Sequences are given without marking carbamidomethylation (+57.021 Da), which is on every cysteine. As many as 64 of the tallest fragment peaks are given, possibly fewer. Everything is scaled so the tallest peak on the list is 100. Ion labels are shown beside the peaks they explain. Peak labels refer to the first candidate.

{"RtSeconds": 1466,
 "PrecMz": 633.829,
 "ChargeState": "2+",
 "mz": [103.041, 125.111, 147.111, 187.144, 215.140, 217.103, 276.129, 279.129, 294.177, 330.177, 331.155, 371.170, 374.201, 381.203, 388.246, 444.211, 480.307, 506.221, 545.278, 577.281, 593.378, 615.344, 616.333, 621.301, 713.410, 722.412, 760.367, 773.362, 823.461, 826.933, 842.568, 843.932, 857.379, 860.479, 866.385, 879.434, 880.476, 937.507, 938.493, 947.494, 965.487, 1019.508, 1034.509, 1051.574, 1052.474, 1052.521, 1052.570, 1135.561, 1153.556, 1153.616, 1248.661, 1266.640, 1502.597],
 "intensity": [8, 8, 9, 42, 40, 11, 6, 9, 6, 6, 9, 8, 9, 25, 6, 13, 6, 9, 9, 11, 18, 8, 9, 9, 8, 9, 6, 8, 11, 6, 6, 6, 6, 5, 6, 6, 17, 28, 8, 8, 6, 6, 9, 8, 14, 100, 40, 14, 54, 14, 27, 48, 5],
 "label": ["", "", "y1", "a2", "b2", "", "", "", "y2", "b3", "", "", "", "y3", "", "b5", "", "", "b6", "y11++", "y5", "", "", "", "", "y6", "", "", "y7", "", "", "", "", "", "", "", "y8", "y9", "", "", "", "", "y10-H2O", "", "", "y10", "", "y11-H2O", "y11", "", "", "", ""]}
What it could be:
1) ITDGGTELVSFK, very high, 99%
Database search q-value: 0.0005
Protein: Cystatin domain-containing protein (T265_05913, A0A074ZU54)
Protein positions: 516-527
Protein's organism: Opisthorchis viverrini
Neutral mass: 1265.643 Da

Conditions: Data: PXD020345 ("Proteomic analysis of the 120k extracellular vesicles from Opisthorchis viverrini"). Sample organism: Opisthorchis viverrini. Conditions of this sample: material: 120k extracellular vesicles from adult worm excretory/secretory products; medium: RPMI 1640 with 1% glucose; extract: intravesicular cargo proteins (sonication release); fraction: gel slice 3. The proteins had been digested by trypsin. The instrument used was TripleTOF 6600.